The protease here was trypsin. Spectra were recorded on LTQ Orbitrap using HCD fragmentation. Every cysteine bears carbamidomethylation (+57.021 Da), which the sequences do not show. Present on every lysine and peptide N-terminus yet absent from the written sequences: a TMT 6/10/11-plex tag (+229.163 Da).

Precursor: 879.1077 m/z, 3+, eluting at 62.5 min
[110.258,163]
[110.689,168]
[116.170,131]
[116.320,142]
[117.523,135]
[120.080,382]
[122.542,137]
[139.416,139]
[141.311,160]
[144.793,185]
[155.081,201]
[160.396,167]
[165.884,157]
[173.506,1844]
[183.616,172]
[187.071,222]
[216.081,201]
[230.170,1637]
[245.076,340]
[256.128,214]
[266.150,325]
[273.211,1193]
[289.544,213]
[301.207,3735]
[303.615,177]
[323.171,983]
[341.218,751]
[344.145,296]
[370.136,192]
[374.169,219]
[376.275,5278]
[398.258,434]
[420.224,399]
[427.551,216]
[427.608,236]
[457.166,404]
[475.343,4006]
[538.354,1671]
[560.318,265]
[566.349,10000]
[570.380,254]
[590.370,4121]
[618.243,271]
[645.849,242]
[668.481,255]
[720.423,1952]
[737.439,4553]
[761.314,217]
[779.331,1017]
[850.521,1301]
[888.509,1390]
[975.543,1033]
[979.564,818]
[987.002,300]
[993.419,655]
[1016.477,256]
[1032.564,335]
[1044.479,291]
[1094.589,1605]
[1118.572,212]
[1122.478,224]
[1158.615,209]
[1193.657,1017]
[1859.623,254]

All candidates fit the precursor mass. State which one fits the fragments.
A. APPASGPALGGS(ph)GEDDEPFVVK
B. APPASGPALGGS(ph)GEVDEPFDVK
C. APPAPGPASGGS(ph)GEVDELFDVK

C fits best.

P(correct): 0.99
Peak labels: 376.275 -> y1; 475.343 -> y2; 590.370 -> y3; 737.439 -> y4; 850.521 -> y5; 979.564 -> y6; 1094.589 -> y7; 1193.657 -> y8; 301.207 -> b1; 398.258 -> b2; 566.349 -> b4; 720.423 -> b6; 888.509 -> b8; 975.543 -> b9; 1032.564 -> b10; 1158.615 -> b12-98; 273.211 -> a1; 538.354 -> a4; 155.081 -> int PG; 187.071 -> int GE; 245.076 -> int DE; 256.128 -> int PAS; 266.150 -> int PPA; 323.171 -> int PAPG; 344.145 -> int EVD; 420.224 -> int PPAPG; 120.080 -> imm F; 230.170 -> cleaved tag